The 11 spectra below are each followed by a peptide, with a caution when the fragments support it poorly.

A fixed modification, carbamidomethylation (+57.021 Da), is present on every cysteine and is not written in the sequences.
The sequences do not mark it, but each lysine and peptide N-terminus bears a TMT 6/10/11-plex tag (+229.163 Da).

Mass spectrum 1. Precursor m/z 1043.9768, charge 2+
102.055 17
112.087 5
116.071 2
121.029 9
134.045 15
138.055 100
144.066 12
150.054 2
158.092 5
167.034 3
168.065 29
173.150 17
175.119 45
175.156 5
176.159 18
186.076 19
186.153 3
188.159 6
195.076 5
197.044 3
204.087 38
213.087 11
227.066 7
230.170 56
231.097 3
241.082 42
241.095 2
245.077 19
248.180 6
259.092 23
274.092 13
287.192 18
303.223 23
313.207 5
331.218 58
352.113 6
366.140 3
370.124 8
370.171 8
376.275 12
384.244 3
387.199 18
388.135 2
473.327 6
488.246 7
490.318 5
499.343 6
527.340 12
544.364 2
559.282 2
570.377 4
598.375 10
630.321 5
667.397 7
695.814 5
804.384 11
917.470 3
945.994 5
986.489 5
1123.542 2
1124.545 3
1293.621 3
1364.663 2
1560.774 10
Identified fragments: y1+ (175.119); y3+ (387.199); y4+ (488.246); y5+ (559.282); y6+ (630.321); y8+ (804.384); y9+ (917.470); b1+ (331.218); b3+ (527.340); b4+ (598.375); y1-NH3+ (158.092); y3-NH3+ (370.171); y10-H3PO4+ (986.489); y11-H3PO4+ (1123.542); b5-H3PO4+ (667.397); a1+ (303.223); a3+ (499.343); a4+ (570.377); imm(R-NH3) (112.087); whole tag (230.170); y11-H3PO4+ 13C (1124.545)
Proposed sequence: TPVAS[Phospho]THS[Phospho]ISSAATPDR
Probability correct: 85%
Other candidates: TPVAST[Phospho]HS[Phospho]ISSAATPDR, probability 10%; TPVAS[Phospho]T[Phospho]HSISSAATPDR, probability 5%
The site of the modification is ambiguous.

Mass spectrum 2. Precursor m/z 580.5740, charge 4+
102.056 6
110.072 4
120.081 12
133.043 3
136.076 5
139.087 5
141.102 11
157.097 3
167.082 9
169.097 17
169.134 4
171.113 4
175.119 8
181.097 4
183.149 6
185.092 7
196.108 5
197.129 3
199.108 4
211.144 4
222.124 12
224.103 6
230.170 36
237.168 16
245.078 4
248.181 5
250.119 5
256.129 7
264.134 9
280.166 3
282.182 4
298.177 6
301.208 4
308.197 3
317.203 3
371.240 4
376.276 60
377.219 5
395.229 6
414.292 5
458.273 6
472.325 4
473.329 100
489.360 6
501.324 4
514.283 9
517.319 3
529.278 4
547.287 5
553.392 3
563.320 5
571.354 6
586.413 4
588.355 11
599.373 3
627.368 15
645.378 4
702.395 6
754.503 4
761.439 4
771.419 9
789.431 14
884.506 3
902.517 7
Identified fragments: no assignments
Proposed sequence: no reliable match

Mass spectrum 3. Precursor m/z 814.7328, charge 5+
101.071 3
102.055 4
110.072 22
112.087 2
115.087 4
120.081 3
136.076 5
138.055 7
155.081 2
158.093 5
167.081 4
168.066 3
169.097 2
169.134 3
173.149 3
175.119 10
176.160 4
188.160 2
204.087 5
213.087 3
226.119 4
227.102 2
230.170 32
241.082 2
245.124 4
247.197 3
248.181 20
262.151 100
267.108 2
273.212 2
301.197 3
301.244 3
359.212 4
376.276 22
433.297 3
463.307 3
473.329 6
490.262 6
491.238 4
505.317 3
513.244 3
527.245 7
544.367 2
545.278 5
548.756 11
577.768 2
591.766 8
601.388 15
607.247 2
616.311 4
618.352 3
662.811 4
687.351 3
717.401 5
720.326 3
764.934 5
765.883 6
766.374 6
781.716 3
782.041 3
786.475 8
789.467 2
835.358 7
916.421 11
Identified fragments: no assignments
Proposed sequence: not identified

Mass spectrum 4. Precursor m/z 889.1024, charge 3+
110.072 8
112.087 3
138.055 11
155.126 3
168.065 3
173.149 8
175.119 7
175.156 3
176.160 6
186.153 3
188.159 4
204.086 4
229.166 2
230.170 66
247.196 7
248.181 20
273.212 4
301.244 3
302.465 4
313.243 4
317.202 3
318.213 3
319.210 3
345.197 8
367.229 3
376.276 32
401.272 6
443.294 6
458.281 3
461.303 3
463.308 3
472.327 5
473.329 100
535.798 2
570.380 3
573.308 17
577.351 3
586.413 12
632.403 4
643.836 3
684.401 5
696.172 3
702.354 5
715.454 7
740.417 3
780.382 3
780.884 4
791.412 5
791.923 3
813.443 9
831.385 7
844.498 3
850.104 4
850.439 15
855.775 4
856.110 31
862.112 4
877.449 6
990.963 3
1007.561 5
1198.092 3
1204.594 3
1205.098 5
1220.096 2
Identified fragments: no assignments
Proposed sequence: unknown

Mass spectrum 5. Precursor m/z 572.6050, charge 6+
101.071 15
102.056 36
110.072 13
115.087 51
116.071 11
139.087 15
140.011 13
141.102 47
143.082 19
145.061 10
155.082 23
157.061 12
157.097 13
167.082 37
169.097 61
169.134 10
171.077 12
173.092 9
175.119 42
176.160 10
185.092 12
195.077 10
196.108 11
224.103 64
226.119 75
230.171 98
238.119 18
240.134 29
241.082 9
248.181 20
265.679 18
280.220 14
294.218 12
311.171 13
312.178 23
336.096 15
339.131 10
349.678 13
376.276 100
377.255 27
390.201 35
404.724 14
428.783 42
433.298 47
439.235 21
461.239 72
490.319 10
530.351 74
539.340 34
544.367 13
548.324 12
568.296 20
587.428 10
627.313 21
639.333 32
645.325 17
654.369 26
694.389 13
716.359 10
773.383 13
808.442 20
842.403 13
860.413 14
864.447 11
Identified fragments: no assignments
Proposed sequence: no reliable match

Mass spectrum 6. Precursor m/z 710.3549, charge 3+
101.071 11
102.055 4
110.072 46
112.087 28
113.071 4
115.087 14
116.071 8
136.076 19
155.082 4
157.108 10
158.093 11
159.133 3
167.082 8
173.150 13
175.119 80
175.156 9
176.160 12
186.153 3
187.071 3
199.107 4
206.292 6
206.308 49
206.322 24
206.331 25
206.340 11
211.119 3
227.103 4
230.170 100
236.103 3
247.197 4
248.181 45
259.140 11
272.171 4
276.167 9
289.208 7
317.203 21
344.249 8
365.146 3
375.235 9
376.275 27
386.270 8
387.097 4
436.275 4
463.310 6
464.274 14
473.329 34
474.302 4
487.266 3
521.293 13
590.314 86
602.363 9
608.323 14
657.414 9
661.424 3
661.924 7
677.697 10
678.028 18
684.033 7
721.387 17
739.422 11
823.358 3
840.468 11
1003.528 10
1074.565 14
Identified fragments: y1+ (175.119); y2+ (276.167); y3+ (375.235); y4+ (474.302); y5+ (602.363); y6+ (739.422); y7+ (840.468); y8+ (1003.528); y9+ (1074.565); y12++ (721.387); b1+ (317.203); b2+ (464.274); b3+ (521.293); y1-H2O+ (157.108); y1-NH3+ (158.093); y2-NH3+ (259.140); b4-H3PO4+ (590.314); a1+ (289.208); a2+ (436.275); p-H3PO4+++ (677.697); imm(Q) (101.071); imm(H) (110.072); imm(R-NH3) (112.087); imm(Y) (136.076); whole tag (230.170); p-H3PO4+++ 13C (678.028)
Proposed sequence: SFGS[Phospho]PNRAYTHQVVTR
Probability correct: 99%

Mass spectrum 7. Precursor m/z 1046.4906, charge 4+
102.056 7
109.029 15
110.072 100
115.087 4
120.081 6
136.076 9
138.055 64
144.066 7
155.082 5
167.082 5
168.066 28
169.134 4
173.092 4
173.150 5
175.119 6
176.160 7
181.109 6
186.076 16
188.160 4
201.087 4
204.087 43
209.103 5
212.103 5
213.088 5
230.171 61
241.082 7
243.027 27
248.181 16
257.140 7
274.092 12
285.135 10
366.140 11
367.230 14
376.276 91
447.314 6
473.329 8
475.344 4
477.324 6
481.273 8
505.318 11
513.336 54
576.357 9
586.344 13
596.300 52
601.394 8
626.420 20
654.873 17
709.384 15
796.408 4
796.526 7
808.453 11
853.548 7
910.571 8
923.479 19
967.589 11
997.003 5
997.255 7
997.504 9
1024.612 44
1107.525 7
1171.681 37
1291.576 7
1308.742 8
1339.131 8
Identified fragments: no assignments
Proposed sequence: unidentified

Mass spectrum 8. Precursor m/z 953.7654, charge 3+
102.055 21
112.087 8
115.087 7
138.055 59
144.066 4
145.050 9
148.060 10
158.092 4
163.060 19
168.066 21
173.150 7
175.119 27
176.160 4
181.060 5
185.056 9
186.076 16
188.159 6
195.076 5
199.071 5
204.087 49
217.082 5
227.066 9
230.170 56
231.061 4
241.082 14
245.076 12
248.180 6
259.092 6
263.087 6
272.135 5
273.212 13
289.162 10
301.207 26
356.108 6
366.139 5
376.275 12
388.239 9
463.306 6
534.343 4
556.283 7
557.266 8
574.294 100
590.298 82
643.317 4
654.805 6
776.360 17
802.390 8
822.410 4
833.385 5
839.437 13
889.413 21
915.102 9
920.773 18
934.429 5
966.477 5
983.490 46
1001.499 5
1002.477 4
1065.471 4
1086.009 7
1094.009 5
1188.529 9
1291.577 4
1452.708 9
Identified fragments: no assignments
Proposed sequence: unassigned

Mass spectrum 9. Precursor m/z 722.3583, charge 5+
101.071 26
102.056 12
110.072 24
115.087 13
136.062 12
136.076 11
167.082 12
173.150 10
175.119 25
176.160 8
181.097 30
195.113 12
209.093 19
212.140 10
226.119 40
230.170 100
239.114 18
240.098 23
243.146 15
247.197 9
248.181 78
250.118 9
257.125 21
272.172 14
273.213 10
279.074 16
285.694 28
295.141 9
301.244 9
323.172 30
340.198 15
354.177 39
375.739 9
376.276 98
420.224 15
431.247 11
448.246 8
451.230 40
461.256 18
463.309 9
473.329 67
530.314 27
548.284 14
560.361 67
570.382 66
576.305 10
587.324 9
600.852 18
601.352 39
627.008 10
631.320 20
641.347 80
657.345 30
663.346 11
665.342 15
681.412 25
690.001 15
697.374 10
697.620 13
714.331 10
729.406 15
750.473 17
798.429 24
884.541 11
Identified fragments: no assignments
Proposed sequence: unassigned

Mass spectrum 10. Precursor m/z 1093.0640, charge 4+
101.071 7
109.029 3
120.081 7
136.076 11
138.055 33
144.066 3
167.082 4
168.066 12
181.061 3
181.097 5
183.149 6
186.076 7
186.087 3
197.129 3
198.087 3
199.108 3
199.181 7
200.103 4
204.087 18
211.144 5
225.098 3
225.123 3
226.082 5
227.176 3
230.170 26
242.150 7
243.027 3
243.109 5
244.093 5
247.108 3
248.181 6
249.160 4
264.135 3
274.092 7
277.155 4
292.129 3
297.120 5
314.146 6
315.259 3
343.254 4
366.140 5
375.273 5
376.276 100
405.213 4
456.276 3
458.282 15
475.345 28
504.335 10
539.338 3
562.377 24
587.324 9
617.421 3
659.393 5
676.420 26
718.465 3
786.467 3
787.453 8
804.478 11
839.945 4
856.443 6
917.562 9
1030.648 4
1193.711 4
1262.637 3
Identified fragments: no assignments
Proposed sequence: no peptide assigned

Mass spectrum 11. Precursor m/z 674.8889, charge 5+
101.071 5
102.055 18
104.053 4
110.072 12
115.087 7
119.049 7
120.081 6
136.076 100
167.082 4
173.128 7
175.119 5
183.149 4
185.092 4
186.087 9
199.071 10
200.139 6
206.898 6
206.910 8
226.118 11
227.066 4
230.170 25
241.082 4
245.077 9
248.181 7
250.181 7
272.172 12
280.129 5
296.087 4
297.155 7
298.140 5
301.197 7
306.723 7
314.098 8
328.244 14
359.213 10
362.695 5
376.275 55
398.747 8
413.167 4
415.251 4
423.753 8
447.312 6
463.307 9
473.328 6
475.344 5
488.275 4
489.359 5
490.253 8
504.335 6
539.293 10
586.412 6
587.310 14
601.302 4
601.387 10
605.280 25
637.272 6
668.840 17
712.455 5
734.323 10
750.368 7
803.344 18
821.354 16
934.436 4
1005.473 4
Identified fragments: no assignments
Proposed sequence: unidentified

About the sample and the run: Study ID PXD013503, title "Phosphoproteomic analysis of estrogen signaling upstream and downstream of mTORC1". Sampled organism(s): Homo sapiens. Source instrument: Q Exactive.